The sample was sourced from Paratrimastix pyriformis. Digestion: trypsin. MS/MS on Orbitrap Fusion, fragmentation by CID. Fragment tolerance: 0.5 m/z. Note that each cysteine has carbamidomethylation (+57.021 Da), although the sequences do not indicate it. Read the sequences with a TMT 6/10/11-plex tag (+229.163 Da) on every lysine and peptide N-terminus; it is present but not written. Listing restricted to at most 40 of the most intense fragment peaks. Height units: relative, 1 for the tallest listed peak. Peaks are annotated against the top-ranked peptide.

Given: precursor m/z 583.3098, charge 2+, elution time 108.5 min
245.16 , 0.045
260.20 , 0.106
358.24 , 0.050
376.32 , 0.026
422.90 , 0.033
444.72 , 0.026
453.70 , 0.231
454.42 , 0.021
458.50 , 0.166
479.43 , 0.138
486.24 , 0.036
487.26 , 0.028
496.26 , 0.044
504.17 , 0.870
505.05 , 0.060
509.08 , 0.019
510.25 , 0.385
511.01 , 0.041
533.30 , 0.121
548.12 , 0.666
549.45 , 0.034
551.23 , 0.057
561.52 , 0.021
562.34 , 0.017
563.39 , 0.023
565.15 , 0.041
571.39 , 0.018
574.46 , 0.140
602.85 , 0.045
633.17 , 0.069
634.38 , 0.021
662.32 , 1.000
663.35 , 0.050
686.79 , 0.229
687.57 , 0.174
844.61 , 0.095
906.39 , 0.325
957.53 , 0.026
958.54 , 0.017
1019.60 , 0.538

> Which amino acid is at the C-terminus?
Glutamine [Q].

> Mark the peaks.
662.32 -> b4, 504.17 -> y4, 1019.60 -> b7, 906.39 -> b6, 574.46 -> precursor-H2O²⁺, 533.30 -> b3, 260.20 -> y2, 633.17 -> y5, 505.05 -> y4 isotope, 663.35 -> b4 isotope, 486.24 -> y4-H2O

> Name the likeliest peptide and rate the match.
{"GFVEPM(ox)LQ": "high, 98%"}

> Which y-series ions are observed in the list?
y2, y4 and y5.

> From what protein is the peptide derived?
Transaldolase (PAPYR_925, A0ABQ8UW30), residues 805 to 812.